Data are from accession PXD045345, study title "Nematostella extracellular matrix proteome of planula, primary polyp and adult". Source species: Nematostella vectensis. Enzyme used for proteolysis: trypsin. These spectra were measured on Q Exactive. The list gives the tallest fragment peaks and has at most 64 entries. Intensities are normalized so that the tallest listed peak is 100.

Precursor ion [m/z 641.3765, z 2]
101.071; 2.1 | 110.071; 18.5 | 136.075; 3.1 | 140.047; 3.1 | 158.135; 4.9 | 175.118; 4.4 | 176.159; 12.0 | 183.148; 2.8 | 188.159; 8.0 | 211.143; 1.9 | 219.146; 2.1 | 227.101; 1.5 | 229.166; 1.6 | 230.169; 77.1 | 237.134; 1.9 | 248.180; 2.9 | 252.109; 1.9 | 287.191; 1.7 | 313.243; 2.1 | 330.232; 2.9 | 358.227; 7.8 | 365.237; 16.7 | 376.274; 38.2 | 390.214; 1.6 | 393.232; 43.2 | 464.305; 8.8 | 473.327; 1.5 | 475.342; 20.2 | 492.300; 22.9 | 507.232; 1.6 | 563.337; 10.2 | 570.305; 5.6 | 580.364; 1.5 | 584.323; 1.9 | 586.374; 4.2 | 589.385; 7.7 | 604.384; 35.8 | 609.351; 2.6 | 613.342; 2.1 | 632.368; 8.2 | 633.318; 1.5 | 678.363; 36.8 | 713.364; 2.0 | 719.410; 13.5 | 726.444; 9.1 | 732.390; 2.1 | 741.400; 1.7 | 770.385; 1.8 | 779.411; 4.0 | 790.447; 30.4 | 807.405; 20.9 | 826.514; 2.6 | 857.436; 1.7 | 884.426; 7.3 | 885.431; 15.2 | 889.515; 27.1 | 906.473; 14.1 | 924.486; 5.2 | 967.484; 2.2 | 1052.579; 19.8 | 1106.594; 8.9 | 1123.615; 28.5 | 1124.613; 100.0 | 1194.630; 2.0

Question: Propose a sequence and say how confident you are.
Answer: {"[TMT6plex]-YVADEVK[TMT6plex]": "99%"}

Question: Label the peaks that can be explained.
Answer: tag ion 230.169; b(1) 393.232; y(1) 376.274; b(4) 678.363; y(3) 604.384; y(5) 790.447; y(6) 889.515; b(2) 492.300; b(5) 807.405; y(2) 475.342; a(1) 365.237; b(6) 906.473; y(4) 719.410; b(3) 563.337; a(2) 464.305; precursor-H2O^2+ 632.368; y(3)-H2O 586.374; a(5) 779.411; Y immonium 136.075

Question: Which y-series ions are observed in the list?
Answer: y1, y2, y3, y4, y5 and y6.

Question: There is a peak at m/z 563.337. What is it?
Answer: Assignment for m/z 563.337: b(3), i.e. the first 3 residues (YVA), charge 1+.

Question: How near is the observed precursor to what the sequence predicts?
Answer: The calculated value is m/z 641.3764, and the resulting error is +0.2 ppm.